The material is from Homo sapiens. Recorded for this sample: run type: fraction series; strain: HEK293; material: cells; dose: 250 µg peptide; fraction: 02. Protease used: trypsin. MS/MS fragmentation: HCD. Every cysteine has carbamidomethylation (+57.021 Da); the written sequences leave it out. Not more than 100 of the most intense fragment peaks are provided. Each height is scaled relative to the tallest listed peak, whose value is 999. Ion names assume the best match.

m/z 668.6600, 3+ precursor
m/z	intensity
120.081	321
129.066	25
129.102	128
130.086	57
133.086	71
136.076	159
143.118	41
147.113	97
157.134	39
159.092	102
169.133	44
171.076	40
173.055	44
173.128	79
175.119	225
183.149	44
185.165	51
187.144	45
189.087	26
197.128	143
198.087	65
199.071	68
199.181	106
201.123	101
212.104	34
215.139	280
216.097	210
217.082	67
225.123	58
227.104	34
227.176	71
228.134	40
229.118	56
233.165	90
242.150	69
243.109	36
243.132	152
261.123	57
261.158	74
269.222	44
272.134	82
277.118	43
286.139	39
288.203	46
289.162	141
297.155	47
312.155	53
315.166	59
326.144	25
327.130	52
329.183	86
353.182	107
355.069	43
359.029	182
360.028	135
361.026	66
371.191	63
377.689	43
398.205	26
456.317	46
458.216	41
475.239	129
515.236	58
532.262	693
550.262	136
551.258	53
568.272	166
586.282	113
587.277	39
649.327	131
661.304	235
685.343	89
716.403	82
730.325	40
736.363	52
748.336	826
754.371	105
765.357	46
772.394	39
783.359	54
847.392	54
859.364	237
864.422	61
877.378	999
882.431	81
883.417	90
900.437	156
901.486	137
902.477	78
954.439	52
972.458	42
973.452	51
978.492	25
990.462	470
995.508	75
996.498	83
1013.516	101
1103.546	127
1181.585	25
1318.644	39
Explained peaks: W immonium = 159.092; int. TV-CO = 173.128; y_1 = 175.119; int. ES-CO = 189.087; int. NT-H2O = 198.087; int. ES-H2O = 199.071; int. LL-CO = 199.181; int. TV = 201.123; a_2 = 215.139; int. NT = 216.097; int. ES = 217.082; b_2-H2O = 225.123; int. LL = 227.176; int. LQ = 242.150; int. QN = 243.109; b_2 = 243.132; y_2-NH3 = 272.134; y_2 = 289.162; int. NTV-H2O = 297.155; int. NTV = 315.166; int. SQL = 329.183; b_3-H2O = 353.182; b_3 = 371.191; y_3-NH3 = 458.216; y_3 = 475.239; y_4-NH3 = 515.236; y_4 = 532.262; b_5-H2O = 568.272; b_5 = 586.282; y_5 = 661.304; b_6 = 685.343; y_6-H2O = 730.325; y_6 = 748.336; b_7-H2O = 754.371; y_7-H2O = 859.364; y_7 = 877.378; b_8-H2O = 882.431; b_8-NH3 = 883.417; b_8 = 900.437; y_8-H2O = 972.458; y_8-H2O isotope = 973.452; y_8 = 990.462; b_9-H2O = 995.508; b_9-NH3 = 996.498; b_9 = 1013.516; y_9 = 1103.546; y_11 = 1318.644
Possible sequences:
#1 ELQNTVSQLLESEGWNR selected as M+1 (fairly high, 90%)
Modified residues: none
Elemental formula: C85H135N25O31
Theoretical neutral mass: 2001.9756 Da
Intensity explained: 67%
From protein: tRNA methyltransferase 10 homolog C (TRMT10C, Q7L0Y3)
Location: 219-235
Species: Homo sapiens
Precursor neutral mass: 2002.958 Da (M+1 peak)